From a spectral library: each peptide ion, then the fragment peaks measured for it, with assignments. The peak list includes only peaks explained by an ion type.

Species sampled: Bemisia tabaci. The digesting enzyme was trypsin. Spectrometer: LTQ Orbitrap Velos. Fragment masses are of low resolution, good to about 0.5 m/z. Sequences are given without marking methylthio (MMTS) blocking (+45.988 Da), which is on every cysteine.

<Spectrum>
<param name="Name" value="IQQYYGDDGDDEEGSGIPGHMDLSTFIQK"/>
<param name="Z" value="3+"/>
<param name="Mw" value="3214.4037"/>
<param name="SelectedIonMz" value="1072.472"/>
<mz_array>687.49 696.26 868.30 973.65 992.23 1031.12 1034.83 1082.44 1117.02 1174.75 1232.17 1251.60 1260.57 1342.15 1373.51 1374.53 1414.76 1487.67</mz_array>
<intensity_array>873 127 70 112 330 173 254 118 271 333 163 173 999 921 385 253 83 367</intensity_array>
<assignment>"y12^2" "b5" "b7" "y18^2" "y27^3" "y19^2" "y28^3" "y9" "y21^2" "y22^2" "y23^2" "y24-18^2" "y24^2" "y25^2" "y12" "y12 iso1" "b26^2 or y26-18^2" "y27^2"</assignment>
</Spectrum>
Confidence in the match: 99%

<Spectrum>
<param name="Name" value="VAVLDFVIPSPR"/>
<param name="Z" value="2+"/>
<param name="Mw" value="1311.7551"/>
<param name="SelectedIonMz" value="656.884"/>
<mz_array>456.39 457.37 498.30 569.31 570.34 627.38 645.20 646.33 647.91 668.40 726.41 744.38 745.39 815.58 816.44 839.47 857.44 858.44 930.41 931.45 954.44 1041.47 1043.43</mz_array>
<intensity_array>999 53 44 416 46 21 159 34 82 139 36 381 47 147 23 26 696 77 156 29 34 24 76</intensity_array>
<assignment>"y4" "y4 iso1" "b5" "y5" "y5 iso1" "b6-18" "b6" "b6 iso1" "precursor-18^2" "y6" "b7-18" "b7" "b7 iso1" "y7" "y7 iso1" "b8-18" "b8" "b8 iso1" "y8" "y8 iso1" "b9" "b10" "y9"</assignment>
</Spectrum>
Confidence in the match: 99%